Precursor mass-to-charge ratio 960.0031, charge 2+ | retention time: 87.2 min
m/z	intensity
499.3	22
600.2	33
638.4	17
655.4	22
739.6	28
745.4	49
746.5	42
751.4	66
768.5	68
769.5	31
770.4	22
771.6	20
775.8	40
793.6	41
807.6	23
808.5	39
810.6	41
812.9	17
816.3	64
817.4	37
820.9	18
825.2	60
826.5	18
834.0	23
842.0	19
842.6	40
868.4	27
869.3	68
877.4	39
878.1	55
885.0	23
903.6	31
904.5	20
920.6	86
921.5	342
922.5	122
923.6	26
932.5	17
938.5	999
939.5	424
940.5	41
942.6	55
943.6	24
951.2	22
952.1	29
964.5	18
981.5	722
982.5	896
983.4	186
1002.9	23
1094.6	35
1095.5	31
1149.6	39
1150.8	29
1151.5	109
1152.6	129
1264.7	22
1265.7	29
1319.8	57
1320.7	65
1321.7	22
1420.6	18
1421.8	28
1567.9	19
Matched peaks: 499.3: y4, 600.2: y5, 981.5: y9, 1094.6: y10, 1151.5: y11, 1264.7: y12, 655.4: b6, 768.5: b7, 938.5: b9, 1149.6: b11, 1319.8: b13, 1567.9: b15, 638.4: b6-NH3, 751.4: b7-NH3, 808.5: b8-NH3, 920.6: b9-H2O, 921.5: b9-NH3, 769.5: b7 isotope, 922.5: b9-NH3 isotope, 939.5: b9 isotope, 1095.5: y10 isotope, 1150.8: b11 isotope
Top hit: ILAQDNLGLPNGLTFDAF
Estimated confidence: 90%
Lower-ranked matches: nothing close
Chemical formula: C88H135N21O27 | Monoisotopic mass: 1917.9836 Da | Precursor mass error: +4.2 ppm | Residues the ladder does not order: I1-N6, P10-N11, G12-L13, D16-F18

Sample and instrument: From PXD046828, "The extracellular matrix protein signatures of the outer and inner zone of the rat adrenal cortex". Sample source (organism): Rattus norvegicus. Digestion: trypsin. The instrument was LTQ Orbitrap Velos, and the fragmentation method was CID. Fragment masses are of low resolution, good to about 0.5 m/z.